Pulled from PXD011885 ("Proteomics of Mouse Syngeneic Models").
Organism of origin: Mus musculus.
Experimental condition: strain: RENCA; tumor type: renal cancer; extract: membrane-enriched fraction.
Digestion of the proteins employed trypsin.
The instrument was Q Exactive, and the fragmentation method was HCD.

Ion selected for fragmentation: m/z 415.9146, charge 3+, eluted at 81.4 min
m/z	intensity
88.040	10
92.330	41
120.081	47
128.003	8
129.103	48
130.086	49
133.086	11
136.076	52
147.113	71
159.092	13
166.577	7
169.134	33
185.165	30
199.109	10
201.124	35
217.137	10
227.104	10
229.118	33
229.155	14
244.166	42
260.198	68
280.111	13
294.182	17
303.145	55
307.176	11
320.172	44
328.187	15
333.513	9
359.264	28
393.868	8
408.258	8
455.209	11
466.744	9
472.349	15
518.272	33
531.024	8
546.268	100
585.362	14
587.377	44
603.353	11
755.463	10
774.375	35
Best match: YRPELDLVLK - almost certain
Calculated monoisotopic mass: 1244.7129 Da
Precursor error: +7.3 ppm
Explained intensity: 66%
Order taken from the database: Y1-R2, P3-E4
Peak assignments: 88.040 = imm. D; 129.103 = y1-18; 130.086 = y1-17; 136.076 = imm. Y; 147.113 = y1; 199.109 = internal-PE-28; 201.124 = internal-LD-28; 227.104 = internal-PE; 229.118 = internal-LD; 260.198 = y2; 303.145 = b2-17; 320.172 = b2; 328.187 = internal-DLV; 359.264 = y3; 472.349 = y4; 518.272 = a4; 546.268 = b4; 587.377 = y5; 774.375 = b6